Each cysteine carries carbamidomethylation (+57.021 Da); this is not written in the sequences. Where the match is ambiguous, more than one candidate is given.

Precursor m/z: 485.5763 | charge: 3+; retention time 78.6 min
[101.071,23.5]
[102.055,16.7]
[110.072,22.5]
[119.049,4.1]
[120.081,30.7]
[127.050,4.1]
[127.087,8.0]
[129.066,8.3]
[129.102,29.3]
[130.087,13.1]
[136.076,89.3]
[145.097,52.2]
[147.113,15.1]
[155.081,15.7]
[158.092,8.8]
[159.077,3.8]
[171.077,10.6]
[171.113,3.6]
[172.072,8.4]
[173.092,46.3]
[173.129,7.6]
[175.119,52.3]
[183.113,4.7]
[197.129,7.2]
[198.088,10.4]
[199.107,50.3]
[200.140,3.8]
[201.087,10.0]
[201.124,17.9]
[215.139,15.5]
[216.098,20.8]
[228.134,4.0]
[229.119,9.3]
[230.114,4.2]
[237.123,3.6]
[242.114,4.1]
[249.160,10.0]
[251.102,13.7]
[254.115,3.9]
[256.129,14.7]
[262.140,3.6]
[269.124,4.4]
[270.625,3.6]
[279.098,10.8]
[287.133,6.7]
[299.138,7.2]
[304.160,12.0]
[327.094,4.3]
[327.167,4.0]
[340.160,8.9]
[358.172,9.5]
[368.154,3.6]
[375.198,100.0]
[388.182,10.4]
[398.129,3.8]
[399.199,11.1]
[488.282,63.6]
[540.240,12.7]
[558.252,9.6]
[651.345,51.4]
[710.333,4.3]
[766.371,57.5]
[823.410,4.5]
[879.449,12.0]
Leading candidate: TASQSTLDYIAER, 99%
Mods: none | Elemental formula: C61H99N17O24 | Monoisotopic mass: 1453.7049 Da | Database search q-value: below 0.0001 | Source protein: C-type lectin domain family 1 member B (Clec1b, Q9JL99) | Protein's organism: Mus musculus | Observed mass: 1453.707 Da | Residues the ladder does not order: T1-A2, S3-Q4, S5-T6
Assigned peaks: 175.119 y1 | 304.160 y2 | 375.198 y3 | 488.282 y4 | 651.345 y5 | 766.371 y6 | 879.449 y7 | 173.092 b2 | 388.182 b4 | 158.092 y1-NH3 | 287.133 y2-NH3 | 358.172 y3-NH3 | 155.081 b2-H2O | 242.114 b3-H2O | 558.252 b6-H2O | 145.097 a2 | 159.077 int(AS) | 197.129 int(TL-H2O) | 198.088 int(SQ-H2O) | 201.087 int(AE) | 201.124 int(LD-CO) | 215.139 int(TL) | 216.098 int(SQ) | 229.119 int(LD) | 251.102 int(DY-CO) | 279.098 int(DY) | 101.071 immonium Q | 102.055 immonium E | 136.076 immonium Y

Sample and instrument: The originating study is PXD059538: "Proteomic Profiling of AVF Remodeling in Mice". Organism: Mus musculus. Sample conditions: material: inferior vena cava tissue; time: postoperative day 7. Proteins were proteolysed with trypsin. These spectra were measured on Q Exactive HF.